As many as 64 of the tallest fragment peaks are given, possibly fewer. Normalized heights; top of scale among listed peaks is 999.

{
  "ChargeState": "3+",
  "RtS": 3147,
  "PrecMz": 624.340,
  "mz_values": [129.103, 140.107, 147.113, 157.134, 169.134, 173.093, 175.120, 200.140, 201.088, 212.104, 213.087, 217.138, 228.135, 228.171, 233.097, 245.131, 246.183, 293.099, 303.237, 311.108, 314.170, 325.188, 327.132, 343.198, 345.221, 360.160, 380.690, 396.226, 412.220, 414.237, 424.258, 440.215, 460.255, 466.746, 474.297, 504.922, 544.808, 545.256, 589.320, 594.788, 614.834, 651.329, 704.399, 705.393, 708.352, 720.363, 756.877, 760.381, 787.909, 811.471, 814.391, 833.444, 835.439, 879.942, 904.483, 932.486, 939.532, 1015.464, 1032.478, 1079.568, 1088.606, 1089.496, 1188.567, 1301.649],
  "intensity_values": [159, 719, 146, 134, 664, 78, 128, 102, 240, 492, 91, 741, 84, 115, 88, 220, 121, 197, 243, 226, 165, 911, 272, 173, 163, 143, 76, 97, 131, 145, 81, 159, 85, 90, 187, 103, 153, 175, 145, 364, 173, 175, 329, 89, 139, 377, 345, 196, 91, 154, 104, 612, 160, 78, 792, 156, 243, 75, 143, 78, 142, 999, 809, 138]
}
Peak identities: 175.120 [y1+] | 466.746 [y8++] | 474.297 [y4+] | 704.399 [y6+] | 811.471 [b6+] | 835.439 [y7+] | 932.486 [y8+] | 939.532 [b7+]
Top candidate: LK(+56.03)ERLDQPMTEIVSR - very low, 30%
Neutral mass: 1869.998 Da

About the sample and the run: Sample from Homo sapiens. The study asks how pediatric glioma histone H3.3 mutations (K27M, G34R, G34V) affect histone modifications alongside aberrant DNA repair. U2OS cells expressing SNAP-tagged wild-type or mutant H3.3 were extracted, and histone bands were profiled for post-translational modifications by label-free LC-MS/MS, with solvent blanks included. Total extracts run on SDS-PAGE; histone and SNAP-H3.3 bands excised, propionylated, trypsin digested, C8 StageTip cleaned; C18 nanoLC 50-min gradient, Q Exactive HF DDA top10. Conditions of this sample: strain: U2OS; material: cells (histone gel bands from total extract). Peptides were generated by digestion with trypsin. Instrument: Q Exactive HF, HCD.